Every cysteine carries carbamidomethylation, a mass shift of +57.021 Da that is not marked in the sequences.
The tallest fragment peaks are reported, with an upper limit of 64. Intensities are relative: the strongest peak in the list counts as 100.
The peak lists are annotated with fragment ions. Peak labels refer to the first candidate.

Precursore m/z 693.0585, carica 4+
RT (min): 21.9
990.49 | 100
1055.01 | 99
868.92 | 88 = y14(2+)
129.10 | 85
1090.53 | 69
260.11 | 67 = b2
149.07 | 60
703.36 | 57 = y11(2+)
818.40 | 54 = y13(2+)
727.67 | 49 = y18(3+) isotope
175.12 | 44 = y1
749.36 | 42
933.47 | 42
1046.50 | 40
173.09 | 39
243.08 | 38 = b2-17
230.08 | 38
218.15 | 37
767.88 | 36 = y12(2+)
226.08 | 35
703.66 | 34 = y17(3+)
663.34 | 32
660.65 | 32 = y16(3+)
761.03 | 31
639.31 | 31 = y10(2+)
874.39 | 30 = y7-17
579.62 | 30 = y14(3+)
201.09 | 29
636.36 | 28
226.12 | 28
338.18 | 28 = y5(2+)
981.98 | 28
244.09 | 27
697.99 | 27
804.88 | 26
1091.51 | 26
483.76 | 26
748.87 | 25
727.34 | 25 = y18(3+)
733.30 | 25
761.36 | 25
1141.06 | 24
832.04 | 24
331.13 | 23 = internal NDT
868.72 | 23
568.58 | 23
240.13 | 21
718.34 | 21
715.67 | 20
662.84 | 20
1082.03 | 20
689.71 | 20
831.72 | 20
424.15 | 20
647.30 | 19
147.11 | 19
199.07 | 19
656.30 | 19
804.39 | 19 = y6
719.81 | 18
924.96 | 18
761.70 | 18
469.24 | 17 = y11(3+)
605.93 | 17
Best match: MQNDTAENETTEKEEKSESRQER (very strong)
Modifications: none
Intensity explained: 32%
Bond coverage: 12 of 22
Protein match: Caldesmon (CALD1, Q05682)
Precursor neutral mass: 2768.205 Da

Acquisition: The sample originates from Homo sapiens. Conditions of this sample: clinical group: histologically normal; time: fetal; material: gut; extract: basic reversed-phase peptide fractionation; method: basic reversed-phase fractionation, LTQ Orbitrap Elite; fraction: 01. Digestion of the proteins employed trypsin. Fragment ions were generated by HCD.